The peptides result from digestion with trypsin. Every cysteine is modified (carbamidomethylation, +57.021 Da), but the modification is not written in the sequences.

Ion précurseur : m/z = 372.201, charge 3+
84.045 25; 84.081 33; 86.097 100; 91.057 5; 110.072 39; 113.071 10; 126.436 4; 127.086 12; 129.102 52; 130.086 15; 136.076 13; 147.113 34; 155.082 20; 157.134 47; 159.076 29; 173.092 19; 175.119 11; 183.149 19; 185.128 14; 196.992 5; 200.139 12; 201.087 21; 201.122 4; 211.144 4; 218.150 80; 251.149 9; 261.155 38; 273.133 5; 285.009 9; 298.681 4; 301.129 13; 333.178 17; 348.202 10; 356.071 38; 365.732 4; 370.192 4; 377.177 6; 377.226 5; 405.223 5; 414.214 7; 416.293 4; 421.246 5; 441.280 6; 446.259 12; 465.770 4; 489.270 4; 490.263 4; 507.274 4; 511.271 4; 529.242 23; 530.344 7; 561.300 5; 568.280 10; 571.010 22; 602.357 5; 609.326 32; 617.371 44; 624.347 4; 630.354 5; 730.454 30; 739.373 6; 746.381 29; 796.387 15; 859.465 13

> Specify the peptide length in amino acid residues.
A total of 10 residues.

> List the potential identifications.
TGPLHYIDAK
Match confidence: 0.99

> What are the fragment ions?
147.113 y1
218.150 y2
333.178 y3
446.259 y4
609.326 y5
746.381 y6
859.465 y7
507.274 y9 2+
159.076 b2
129.102 y1-H2O
130.086 y1-NH3
200.139 y2-H2O
201.122 y2-NH3
348.202 PLH internal
405.223 GPLH internal
414.214 LHY internal
529.242 HYID internal
624.347 PLHYI internal
739.373 PLHYID internal
84.081 imm K-NH3
86.097 imm L/I
110.072 imm H
136.076 imm Y

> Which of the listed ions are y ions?
y1, y2, y3, y4, y5, y6, y7 and y9.

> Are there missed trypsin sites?
No, none.

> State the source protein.
Nuclease S1 (SMACR_01596, A0A8S8ZWP7), residues 76 to 85.